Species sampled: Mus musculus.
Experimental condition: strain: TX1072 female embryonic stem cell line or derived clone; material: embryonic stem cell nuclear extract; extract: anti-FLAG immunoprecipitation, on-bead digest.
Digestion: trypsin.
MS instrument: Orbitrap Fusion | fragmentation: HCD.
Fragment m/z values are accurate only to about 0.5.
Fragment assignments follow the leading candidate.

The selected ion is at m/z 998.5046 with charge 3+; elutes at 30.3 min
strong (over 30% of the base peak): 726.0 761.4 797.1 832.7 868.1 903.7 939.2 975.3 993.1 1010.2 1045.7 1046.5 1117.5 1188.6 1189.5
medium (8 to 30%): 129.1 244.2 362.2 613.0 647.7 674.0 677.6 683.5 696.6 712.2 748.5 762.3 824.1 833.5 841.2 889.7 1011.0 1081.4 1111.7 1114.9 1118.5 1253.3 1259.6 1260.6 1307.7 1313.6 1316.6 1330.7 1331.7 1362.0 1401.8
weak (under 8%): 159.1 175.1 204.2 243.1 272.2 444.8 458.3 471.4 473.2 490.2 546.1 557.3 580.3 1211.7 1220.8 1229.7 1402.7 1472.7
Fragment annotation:
m/z 362.2: y4
m/z 490.2: y5
m/z 1046.5: y11
m/z 1117.5: y12
m/z 1188.6: y13
m/z 1259.6: y14
m/z 1330.7: y15
m/z 1401.8: y16
m/z 1472.7: y17
m/z 841.2: y19++
m/z 1313.6: b11
m/z 726.0: b12++
m/z 761.4: b13++
m/z 797.1: b14++
m/z 832.7: b15++
m/z 868.1: b16++
m/z 903.7: b17++
m/z 939.2: b18++
m/z 1010.2: b20++
m/z 674.0: b20+++
m/z 1045.7: b21++
m/z 1081.4: b22++
m/z 1316.6: b26++
m/z 129.1: y1-H2O
m/z 473.2: y5-NH3
m/z 1307.7: b26-H2O++
m/z 1118.5: y12 isotope
m/z 1189.5: y13 isotope
m/z 1331.7: y15 isotope
m/z 1402.7: y16 isotope
Proposed peptides:
1) [Gln->pyro-Glu]-QQAYRDKLAQQHAAAAAAAAAATNQQGSAK (secure)
Chemical formula: C125H201N43O43 | Calculated mass: 2992.4863 Da | Precursor error: +1.9 ppm | Explained intensity: 67% | Bonds covered: 14 of 29 | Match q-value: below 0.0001 | Protein match: F-box-like/WD repeat-containing protein TBL1XR1 (Tbl1xr1, Q8BHJ5) | Precursor neutral mass: 2992.492 Da | Stretches of unproven order: Q1-Q11, T23-Q25, G27-K30